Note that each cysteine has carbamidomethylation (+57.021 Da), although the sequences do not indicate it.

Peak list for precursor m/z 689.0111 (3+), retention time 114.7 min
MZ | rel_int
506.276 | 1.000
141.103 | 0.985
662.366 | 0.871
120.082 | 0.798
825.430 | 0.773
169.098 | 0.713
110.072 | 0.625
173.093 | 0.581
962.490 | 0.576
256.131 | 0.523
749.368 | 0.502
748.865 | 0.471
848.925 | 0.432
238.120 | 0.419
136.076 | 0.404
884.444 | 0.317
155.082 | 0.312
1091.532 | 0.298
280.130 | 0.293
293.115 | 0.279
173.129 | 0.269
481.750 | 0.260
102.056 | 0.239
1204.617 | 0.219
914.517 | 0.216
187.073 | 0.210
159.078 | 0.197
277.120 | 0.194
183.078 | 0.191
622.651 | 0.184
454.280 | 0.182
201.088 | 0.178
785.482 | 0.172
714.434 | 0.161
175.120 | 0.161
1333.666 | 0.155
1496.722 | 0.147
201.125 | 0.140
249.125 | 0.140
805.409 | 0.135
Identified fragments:
175.120	y1 +R
506.276	y4 +PFS
662.366	y6 +GV
825.430	y7 +Y
962.490	y8 +H
481.750	y8++
1091.532	y9 +E
1204.617	y10 +L
1333.666	y11 +E
1496.722	y12 +Y
748.865	y12++
805.409	y13++ +I
848.925	y14++ +S
884.444	y15++ +A
201.088	b2 +EA
183.078	b2-H2O
280.130	b3-H2O
102.056	a1
173.093	a2
141.103	int AP-CO
159.078	int AS
169.098	int AP
173.129	int SI-CO
201.125	int SI
238.120	int PAS-H2O
256.131	int PAS
293.115	int YE
110.072	imm(H)
120.082	imm(F)
136.076	imm(Y)
749.368	y12++ isotope
Peptide matches:
1. EAPASIYELEHYGVPFSR, firm
PTMs: none; Elemental formula: C95H137N23O29; Monoisotopic mass: 2063.9953 Da; Precursor mass error: +7.8 ppm; Cleavages seen: 13 of 17; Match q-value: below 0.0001; Source protein: Succinate dehydrogenase [ubiquinone] flavoprotein subunit, mitochondrial (SDH12, Q5A1E8); Organism: Candida albicans; Residues the ladder does not order: E1-A2, G13-V14, P15-S17

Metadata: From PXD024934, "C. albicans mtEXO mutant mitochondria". The sample analysed here came from Candida albicans. Experimental condition: material: isolated mitochondria; extract: FASP trypsin digest. Digestion enzyme: trypsin. Acquisition details: instrument LTQ Orbitrap Elite, fragmentation HCD.